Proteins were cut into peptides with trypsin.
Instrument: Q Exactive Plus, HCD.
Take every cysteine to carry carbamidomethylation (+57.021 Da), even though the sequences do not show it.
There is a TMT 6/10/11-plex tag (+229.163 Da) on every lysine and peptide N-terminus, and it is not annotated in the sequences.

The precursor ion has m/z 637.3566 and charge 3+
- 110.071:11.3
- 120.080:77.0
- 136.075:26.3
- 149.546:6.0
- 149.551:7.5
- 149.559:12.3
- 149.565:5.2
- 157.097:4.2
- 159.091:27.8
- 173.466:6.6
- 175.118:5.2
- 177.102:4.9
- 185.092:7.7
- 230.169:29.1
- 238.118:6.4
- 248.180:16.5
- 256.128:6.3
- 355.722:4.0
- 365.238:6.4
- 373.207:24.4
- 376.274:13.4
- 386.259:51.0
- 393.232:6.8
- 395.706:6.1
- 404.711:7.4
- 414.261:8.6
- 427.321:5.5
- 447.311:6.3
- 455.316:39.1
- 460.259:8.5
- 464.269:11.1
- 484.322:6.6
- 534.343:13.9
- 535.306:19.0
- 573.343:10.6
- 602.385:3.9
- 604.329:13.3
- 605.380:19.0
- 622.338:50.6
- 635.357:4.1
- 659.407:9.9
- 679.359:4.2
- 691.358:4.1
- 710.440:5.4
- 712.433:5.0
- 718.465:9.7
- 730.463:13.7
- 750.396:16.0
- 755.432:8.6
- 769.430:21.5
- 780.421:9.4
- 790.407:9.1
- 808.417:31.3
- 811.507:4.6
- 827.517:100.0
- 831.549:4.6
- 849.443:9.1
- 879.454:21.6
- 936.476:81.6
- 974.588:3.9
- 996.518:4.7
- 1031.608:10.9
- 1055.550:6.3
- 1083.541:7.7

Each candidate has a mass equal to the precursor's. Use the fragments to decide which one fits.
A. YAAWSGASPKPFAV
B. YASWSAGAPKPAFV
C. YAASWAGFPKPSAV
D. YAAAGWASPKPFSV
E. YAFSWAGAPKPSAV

C, namely YAASWAGFPKPSAV. The matched b and y ions number 6 for A, 2 for B, 15 for C, 4 for D and 8 for E.

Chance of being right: 99%
Fragment annotation: 120.080 imm F, 136.075 imm Y, 157.097 internal-PS-28, 159.091 imm W, 185.092 internal-PS, 230.169 cleaved tag, 238.118 internal-PSA-18, 256.128 internal-PSA, 365.238 a1, 373.207 y4, 393.232 b1, 414.261 y6^2, 427.321 internal-PK-28, 455.316 internal-PK, 464.269 b2, 535.306 b3, 602.385 internal-FPK, 604.329 b4-18, 622.338 b4, 659.407 internal-GFPK, 710.440 internal-PKPSA, 730.463 y5, 769.430 b10^2, 780.421 a5, 790.407 b5-18, 808.417 b5, 827.517 y6, 879.454 b6, 936.476 b7, 974.588 y7, 1031.608 y8, 1055.550 a8, 1083.541 b8